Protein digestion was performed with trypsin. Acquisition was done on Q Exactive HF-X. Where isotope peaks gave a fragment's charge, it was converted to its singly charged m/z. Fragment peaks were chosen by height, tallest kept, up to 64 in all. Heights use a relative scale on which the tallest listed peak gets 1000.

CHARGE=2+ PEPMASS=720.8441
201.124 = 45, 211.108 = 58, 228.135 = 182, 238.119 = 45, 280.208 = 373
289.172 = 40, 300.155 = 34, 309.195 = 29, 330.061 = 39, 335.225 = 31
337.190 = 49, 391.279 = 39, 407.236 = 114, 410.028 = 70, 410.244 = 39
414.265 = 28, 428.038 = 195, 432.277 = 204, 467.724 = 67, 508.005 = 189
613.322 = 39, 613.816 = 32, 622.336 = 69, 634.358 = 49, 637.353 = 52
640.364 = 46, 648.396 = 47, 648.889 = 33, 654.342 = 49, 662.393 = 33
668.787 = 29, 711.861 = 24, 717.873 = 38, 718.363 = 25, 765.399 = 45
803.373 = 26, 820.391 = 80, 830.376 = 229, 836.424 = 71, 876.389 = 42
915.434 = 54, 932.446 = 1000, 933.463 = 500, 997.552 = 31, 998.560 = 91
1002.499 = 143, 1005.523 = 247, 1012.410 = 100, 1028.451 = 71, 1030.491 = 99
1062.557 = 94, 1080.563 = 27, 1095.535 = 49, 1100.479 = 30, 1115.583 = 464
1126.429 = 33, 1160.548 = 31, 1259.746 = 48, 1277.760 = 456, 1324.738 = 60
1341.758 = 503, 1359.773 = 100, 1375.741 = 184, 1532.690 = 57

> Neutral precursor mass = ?
In daltons, 1439.674, from (m/z − 1.00728) × 2.

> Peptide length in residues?
Peptide length = 13 residues.

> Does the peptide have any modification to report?
Yes, the peptide is modified: phosphorylation on S4 and a heavy SILAC label on R13.

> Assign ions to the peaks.
407.236 = y3 +PER(+6.02); 634.358 = y6 +GGL; 836.424 = y8 +DS; 1100.479 = y10 +S(+79.97)P; 228.135 = b2 +VQ; 1002.499 = y10-H3PO4; 1115.583 = y11-H3PO4; 211.108 = b2-NH3; 410.244 = b4-H3PO4

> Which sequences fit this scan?
VQIS(+79.97)PDSGGLPER(+6.02) 99%

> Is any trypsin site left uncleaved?
No missed cleavages.

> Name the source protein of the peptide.
Far upstream element-binding protein 2 (KHSRP, Q92945), residues 178 to 190.